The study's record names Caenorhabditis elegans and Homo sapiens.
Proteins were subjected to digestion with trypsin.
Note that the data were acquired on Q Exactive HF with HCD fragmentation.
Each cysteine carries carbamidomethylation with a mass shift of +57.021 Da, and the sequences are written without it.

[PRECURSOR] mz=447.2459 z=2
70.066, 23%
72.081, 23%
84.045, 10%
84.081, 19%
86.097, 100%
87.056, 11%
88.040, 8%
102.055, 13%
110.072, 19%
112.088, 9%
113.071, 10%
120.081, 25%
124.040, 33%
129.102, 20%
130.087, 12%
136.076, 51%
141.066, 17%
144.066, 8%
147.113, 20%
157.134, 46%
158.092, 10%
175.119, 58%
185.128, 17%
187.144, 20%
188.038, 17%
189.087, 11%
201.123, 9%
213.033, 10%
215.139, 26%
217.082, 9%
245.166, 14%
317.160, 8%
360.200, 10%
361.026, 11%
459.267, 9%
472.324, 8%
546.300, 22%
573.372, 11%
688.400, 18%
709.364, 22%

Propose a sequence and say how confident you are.
ALYSVANR
Confidence in the match: very strong
Not ruled out: n/a

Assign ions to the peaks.
Imm-L/I	86.097
y1	175.119
Imm-Y	136.076
a2	157.134
Imm-V	72.081
y6	709.364
y5	546.300
b2	185.128
Imm-N	87.056
y3	360.200
y1-NH3	158.092
y4	459.267
Imm-R-NH3	112.088

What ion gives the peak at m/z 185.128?
The annotation at m/z 185.128 is b2, which stands for the first 2 residues (AL), charge 1+.

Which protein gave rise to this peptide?
Peroxisomal membrane protein PEX14 (prx-14, Q93930, Caenorhabditis elegans), residues 165 to 172.